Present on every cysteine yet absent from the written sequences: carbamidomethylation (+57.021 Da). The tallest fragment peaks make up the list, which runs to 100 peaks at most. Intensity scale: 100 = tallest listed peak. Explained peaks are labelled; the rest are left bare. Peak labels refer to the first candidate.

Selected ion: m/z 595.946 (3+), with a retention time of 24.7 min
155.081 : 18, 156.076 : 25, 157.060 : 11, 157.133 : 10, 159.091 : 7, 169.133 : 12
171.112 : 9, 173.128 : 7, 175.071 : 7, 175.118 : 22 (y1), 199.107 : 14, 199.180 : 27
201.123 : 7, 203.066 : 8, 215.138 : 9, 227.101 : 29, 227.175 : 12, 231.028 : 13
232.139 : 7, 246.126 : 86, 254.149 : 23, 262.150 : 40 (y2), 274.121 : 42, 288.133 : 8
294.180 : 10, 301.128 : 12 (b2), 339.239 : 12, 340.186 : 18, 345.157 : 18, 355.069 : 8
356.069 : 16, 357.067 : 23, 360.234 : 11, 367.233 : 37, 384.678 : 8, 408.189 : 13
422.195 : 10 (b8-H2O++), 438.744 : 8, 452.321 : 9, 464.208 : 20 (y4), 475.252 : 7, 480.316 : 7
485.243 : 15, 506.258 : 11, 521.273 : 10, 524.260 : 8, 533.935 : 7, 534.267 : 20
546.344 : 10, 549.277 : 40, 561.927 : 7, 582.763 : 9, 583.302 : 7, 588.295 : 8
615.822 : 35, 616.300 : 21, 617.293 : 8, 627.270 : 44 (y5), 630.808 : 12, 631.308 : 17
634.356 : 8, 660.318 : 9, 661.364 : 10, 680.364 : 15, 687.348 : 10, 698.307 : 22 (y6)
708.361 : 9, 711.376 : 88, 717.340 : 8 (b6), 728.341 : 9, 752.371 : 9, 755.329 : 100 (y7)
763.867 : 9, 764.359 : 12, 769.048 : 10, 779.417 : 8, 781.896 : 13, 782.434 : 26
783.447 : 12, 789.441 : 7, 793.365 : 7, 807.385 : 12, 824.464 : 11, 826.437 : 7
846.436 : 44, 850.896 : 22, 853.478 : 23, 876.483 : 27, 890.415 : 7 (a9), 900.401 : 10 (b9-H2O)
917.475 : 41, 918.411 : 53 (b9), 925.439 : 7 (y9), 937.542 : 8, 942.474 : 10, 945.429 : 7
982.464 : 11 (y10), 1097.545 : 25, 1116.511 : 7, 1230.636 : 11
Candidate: HYLAMTSGGLGAYSDSR (confidence 0.99)
Modified residues: none
Calculated mass: 1784.8152 Da
Intensity explained: 21%
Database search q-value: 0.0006
Precursor neutral mass: 1784.816 Da
Order not shown by the fragments: H1-Y2, L3-T6, S14-D15

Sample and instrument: The sample analysed here came from Nicotiana benthamiana. Sample details: material: leaf; treatment: vehicle (DMSO). Peptides were produced with trypsin as the protease. Run on Q Exactive, fragmented with HCD.